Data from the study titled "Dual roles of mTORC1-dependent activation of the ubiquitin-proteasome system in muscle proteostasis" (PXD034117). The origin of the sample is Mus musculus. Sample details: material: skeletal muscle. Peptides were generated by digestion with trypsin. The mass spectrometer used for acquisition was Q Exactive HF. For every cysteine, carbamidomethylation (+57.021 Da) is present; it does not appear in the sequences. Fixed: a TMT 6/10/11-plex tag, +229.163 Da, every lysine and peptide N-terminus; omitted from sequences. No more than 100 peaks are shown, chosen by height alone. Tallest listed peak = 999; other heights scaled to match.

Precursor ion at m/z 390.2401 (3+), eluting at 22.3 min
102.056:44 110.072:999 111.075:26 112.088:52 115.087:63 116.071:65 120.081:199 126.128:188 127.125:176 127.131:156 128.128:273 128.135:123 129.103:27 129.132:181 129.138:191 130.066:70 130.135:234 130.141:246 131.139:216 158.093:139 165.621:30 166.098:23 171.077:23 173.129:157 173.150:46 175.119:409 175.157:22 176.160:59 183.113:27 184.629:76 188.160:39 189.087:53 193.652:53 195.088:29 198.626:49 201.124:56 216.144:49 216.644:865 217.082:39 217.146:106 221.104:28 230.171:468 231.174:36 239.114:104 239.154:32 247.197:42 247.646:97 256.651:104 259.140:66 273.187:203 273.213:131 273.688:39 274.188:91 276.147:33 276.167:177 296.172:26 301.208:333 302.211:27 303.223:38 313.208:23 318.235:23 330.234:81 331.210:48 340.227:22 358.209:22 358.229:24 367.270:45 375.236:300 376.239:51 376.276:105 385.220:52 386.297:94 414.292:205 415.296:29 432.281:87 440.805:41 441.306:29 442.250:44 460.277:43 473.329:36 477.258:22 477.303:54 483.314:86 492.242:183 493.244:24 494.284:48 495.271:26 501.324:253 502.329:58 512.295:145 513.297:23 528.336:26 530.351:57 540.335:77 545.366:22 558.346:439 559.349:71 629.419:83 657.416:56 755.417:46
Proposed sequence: AISGVHTVR
Reliability: confident
Modifications: only the fixed ones
Mass error: +4.9 ppm
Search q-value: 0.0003
Precursor neutral mass: 1167.698 Da
Peak identities: 110.072 (Imm-H), 111.075 (Imm-H iso1), 112.088 (Imm-R-NH3), 126.128 (reporter ion), 127.125 (reporter ion), 127.131 (reporter ion), 128.128 (reporter ion), 128.135 (reporter ion), 129.132 (reporter ion), 129.138 (reporter ion), 130.135 (reporter ion), 130.141 (reporter ion), 131.139 (reporter ion), 158.093 (y_1-NH3), 173.129 (int IS-CO), 175.119 (y_1), 183.113 (int IS-H2O), 201.124 (int IS), 221.104 (int HT-H2O), 230.171 (whole tag), 231.174 (whole tag iso1), 239.114 (int HT), 247.646 (y_4-H2O 2+), 256.651 (y_4 2+), 273.213 (a_1), 301.208 (b_1), 302.211 (b_1 iso1), 358.209 (y_3-NH3), 375.236 (y_3), 376.239 (y_3 iso1), 386.297 (a_2), 414.292 (b_2), 415.296 (b_2 iso1), 473.329 (a_3), 483.314 (b_3-H2O), 494.284 (y_4-H2O), 495.271 (y_4-NH3), 501.324 (b_3), 502.329 (b_3 iso1), 512.295 (y_4), 513.297 (y_4 iso1), 530.351 (a_4), 540.335 (b_4-H2O), 558.346 (b_4), 559.349 (b_4 iso1), 629.419 (a_5), 657.416 (b_5), 755.417 (y_7)